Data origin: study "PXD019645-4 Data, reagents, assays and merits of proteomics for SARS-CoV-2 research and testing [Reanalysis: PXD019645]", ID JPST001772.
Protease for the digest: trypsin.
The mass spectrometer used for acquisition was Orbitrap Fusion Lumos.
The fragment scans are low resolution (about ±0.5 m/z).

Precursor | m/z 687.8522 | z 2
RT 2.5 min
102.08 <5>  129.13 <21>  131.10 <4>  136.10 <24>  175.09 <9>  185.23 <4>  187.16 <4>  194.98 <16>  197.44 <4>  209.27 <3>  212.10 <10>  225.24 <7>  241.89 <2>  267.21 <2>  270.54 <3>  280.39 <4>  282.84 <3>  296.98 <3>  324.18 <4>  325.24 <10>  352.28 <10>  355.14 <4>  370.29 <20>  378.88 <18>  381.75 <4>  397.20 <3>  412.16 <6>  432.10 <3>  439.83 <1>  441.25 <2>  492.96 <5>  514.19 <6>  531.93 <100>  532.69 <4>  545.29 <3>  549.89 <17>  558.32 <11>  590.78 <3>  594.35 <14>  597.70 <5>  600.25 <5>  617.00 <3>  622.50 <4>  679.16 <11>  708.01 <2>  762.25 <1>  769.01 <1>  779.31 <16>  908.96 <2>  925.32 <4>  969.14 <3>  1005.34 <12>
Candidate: KLQPEGQTSGSSR
How sure: confident
Mods: none
Formula: C55H95N19O22
Precursor error: -0.0 ppm
Explained intensity: 25%
Cleavages seen: 4 of 12
Observed mass: 1373.690 Da
Order taken from the database: K1-Q3, P4-E5, G6-Q7, T8-S12
Interpreted peaks: y(1) at 175.09 | y(6) at 594.35 | y(8) at 779.31 | y(10) at 1005.34 | b(3) at 370.29 | y(11)-H2O^2+ at 558.32 | b(2)-NH3 at 225.24 | b(3)-H2O at 352.28 | prec-H2O^2+ at 679.16